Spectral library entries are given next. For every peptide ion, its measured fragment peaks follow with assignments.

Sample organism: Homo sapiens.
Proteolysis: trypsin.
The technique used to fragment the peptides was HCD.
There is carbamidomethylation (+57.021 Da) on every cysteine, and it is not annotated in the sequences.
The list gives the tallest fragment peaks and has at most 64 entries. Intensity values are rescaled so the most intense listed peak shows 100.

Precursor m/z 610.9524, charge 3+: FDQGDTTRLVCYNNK
101.071 (11) <imm Q>;
103.054 (2);
120.081 (100) <imm F>;
126.629 (2);
129.102 (11) <y1-H2O>;
130.086 (4) <y1-NH3>;
133.061 (2);
136.076 (7) <imm Y>;
137.681 (2);
142.150 (2);
147.113 (13) <y1>;
158.611 (2);
174.508 (2);
174.557 (2);
176.820 (2);
191.119 (4);
197.396 (2);
217.099 (7);
217.698 (2);
226.119 (2);
235.108 (23) <a2>;
244.094 (5) <int. DQ>;
244.131 (5) <y2-NH3>;
245.758 (2);
261.158 (6) <y2>;
263.103 (13) <b2>;
312.078 (2);
317.373 (2);
355.075 (2);
358.186 (2);
365.358 (2);
375.202 (4) <y3>;
391.327 (2);
490.409 (2);
517.600 (4);
517.926 (4);
538.270 (5) <y4>;
565.018 (2);
601.827 (4);
634.823 (8) <y10^2>;
649.905 (2);
692.360 (4);
698.310 (7);
720.846 (29) <y12^2>;
767.872 (5);
776.366 (20) <y13-NH3^2>;
776.891 (6);
784.151 (2);
784.878 (32) <y13^2>;
816.866 (2);
824.895 (6);
833.408 (3);
833.875 (11) <b14-H2O^2>;
834.411 (5);
842.392 (42) <y14^2>;
847.910 (2);
986.520 (6);
1146.548 (3);
1308.645 (3);
1309.654 (3);
1425.662 (2);
1440.738 (3);
1721.053 (3)
Confidence: confident